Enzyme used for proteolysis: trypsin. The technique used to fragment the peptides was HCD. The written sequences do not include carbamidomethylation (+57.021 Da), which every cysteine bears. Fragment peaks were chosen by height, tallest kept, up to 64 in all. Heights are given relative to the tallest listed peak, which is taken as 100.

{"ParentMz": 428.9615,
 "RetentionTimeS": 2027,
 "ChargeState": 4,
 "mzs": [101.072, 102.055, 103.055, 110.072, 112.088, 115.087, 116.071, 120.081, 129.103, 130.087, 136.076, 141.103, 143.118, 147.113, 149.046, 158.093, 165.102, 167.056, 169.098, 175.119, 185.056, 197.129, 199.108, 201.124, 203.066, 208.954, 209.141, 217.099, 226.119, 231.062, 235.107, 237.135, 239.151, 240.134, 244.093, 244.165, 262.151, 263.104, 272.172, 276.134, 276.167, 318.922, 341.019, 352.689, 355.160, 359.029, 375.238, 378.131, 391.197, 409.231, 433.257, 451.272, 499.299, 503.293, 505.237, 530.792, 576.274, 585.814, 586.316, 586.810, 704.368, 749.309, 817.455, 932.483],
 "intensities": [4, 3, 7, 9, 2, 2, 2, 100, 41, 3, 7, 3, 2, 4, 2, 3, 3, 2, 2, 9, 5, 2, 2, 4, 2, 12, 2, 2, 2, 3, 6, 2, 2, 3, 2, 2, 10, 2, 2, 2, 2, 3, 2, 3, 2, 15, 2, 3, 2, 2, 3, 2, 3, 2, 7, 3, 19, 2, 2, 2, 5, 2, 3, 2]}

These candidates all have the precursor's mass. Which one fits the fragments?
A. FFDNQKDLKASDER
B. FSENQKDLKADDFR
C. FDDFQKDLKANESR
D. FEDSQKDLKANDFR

FDDFQKDLKANESR, option C. How many b and y ions match? 1 for A, 2 for B, 13 for C and 2 for D.

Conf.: near certain
Explained peaks:
- immonium Q, 101.072
- immonium E, 102.055
- immonium R-17, 112.088
- immonium F, 120.081
- y1-17, 158.093
- y1, 175.119
- DD-28 internal, 203.066
- DD internal, 231.062
- a2, 235.107
- NE internal, 244.093
- y2, 262.151
- b2, 263.104
- FQ internal, 276.134
- y6^2, 352.689
- b3, 378.131
- y3, 391.197
- y7^2, 409.231
- y4, 505.237
- y9^2, 530.792
- y5, 576.274
- y10-18^2, 585.814
- y10-18^2 13C, 586.316
- y6, 704.368
- y7, 817.455
- y8, 932.483